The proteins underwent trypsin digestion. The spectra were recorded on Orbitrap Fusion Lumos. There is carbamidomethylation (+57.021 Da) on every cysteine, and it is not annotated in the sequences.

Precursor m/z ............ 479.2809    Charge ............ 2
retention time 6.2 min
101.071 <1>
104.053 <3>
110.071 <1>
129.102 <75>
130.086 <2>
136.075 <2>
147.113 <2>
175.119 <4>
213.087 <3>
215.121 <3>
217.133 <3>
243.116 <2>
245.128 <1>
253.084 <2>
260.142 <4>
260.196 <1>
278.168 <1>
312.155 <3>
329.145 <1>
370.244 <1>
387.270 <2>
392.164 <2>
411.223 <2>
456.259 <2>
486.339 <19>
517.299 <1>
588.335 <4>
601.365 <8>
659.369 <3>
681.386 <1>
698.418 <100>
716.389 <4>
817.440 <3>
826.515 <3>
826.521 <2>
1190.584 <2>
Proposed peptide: MKPDVVLR [0.99]
PTMs: none; Molecular formula: C42H76N12O11S; Theoretical neutral mass: 956.5477 Da; Measured neutral mass: 956.547 Da
Interpreted peaks: 175.119 y1; 387.270 y3; 486.339 y4; 601.365 y5; 698.418 y6; 826.515 y7; 260.142 b2; 370.244 y3-NH3; 681.386 y6-NH3; 243.116 b2-NH3; 213.087 int PD; 312.155 int PDV; 411.223 int PDVV; 104.053 M immonium